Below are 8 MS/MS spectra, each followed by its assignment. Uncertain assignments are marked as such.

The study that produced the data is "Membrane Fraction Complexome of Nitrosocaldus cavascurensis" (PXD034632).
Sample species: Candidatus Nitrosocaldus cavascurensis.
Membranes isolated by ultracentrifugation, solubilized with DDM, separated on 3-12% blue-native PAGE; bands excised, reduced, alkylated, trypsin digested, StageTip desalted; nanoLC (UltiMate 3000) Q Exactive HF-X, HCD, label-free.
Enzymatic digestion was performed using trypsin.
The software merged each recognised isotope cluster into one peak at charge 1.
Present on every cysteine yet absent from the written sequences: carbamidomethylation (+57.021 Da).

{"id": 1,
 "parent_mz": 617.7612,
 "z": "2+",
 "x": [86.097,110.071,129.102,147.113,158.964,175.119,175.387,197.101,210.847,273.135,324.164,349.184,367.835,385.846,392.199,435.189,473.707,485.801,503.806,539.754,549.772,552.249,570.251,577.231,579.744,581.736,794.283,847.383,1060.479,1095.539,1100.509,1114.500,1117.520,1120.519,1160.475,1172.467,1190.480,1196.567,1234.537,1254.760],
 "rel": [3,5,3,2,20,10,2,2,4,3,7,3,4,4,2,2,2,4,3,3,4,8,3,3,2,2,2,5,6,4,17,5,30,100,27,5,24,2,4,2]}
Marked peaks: 175.12 is y(1)
Proposed peptide: NASGYYEQM[Oxidation]R (tentative, 60%)
Measured neutral mass: 1233.508 Da

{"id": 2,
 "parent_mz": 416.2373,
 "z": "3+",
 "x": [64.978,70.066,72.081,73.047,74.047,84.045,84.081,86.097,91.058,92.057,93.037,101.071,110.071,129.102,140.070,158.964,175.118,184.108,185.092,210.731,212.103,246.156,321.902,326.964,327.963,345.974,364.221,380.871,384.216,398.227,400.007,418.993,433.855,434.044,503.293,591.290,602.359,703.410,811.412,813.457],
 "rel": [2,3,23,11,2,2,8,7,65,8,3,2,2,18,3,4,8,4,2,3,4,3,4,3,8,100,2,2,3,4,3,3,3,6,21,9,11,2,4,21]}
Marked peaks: no ion series assigned
Proposed peptide: unidentified
Measured neutral mass: 1245.690 Da

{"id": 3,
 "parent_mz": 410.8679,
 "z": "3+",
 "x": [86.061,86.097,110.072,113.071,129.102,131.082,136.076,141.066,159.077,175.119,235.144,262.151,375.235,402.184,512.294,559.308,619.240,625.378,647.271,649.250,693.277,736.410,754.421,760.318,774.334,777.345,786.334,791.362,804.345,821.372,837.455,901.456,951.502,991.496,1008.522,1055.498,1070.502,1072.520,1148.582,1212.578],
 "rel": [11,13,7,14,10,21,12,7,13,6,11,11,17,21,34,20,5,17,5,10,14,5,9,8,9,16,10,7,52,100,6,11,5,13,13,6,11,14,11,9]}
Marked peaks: no ion series assigned
Proposed peptide: unknown
Measured neutral mass: 1229.582 Da

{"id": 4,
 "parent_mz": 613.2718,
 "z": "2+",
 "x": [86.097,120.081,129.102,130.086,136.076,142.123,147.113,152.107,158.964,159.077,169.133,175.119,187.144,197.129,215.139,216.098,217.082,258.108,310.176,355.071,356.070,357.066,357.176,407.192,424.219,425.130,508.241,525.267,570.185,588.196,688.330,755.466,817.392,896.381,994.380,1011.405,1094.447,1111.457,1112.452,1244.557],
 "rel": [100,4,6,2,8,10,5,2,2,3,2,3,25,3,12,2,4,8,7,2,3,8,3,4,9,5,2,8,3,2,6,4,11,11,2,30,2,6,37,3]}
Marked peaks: no ion series assigned
Proposed peptide: unidentified
Measured neutral mass: 1224.529 Da

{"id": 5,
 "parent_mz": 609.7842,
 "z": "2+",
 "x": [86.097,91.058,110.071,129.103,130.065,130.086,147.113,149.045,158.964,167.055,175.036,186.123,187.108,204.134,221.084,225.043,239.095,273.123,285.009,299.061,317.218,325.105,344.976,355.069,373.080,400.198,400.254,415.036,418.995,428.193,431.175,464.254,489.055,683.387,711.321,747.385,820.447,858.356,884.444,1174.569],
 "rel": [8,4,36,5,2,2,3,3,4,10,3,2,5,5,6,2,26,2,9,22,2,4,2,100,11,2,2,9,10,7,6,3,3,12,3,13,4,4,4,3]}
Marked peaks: no ion series assigned
Proposed peptide: not identified
Measured neutral mass: 1217.554 Da

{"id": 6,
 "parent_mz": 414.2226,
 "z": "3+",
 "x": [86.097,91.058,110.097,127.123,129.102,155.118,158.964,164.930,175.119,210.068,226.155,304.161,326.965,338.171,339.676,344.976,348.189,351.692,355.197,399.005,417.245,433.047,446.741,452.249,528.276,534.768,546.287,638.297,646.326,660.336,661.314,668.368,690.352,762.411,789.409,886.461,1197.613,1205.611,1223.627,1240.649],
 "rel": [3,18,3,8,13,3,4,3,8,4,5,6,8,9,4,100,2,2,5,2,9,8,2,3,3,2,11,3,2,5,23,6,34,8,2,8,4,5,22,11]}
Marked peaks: no ion series assigned
Proposed peptide: unassigned
Measured neutral mass: 1239.646 Da

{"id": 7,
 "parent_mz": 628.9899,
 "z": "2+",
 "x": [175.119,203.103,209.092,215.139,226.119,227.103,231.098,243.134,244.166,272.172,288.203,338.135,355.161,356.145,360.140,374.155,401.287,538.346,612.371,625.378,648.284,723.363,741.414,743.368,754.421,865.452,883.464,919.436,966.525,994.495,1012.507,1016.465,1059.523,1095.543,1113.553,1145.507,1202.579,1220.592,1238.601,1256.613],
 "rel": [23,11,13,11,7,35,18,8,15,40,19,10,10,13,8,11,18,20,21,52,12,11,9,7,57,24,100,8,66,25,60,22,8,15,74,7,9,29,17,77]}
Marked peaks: no ion series assigned
Proposed peptide: unknown
Measured neutral mass: 1255.965 Da

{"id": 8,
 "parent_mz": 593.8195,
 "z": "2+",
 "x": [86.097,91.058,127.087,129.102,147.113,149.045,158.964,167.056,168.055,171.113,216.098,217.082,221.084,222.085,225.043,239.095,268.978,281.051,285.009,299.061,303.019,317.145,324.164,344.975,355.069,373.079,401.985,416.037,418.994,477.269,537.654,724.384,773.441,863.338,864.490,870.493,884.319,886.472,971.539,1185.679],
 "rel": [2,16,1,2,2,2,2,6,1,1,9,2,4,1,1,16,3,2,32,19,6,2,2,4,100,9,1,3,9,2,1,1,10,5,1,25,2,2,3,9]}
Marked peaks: no ion series assigned
Proposed peptide: not identified
Measured neutral mass: 1185.624 Da